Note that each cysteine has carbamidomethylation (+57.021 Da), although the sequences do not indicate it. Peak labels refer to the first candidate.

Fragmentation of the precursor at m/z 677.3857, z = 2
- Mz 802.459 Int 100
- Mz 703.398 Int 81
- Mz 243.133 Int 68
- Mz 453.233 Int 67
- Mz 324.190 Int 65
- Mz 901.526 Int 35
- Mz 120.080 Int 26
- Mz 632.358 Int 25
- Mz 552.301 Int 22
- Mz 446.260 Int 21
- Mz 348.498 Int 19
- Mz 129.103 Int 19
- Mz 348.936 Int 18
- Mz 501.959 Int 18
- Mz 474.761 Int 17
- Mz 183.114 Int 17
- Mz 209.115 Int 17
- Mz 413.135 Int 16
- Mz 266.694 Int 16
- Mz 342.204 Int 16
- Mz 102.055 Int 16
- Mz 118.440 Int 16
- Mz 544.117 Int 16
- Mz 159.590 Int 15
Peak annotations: 446.260 y4, 632.358 y6, 703.398 y7, 802.459 y8, 901.526 y9, 324.190 b3, 453.233 b4, 552.301 b5, 129.103 y1-H2O, 183.114 a2, 243.133 internal LE, 342.204 internal VLE, 102.055 imm. E
ID: [Gln->pyro-Glu]-QVLEVVASVLGEK (99%)
PTMs: cyclisation to pyroglutamate on the N-terminus | Chemical formula: C61H104N14O20 | Calculated mass: 1352.7551 Da | Share of listed intensity explained: 74% | Cleavages seen: 6 of 12

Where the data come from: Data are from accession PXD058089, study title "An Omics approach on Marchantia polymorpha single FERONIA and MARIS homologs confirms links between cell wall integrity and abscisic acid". Sample organism: Marchantia polymorpha. The sample: run type: fraction series; material: thallus with rhizoids; pooled conditions: Tak-1, Tak-2, Mpfer-1, Mpmri-1; extract: strong cation exchange fractionation; fraction: SCX fraction 6. Digest: trypsin. Which instrument and fragmentation? Q Exactive Plus and HCD.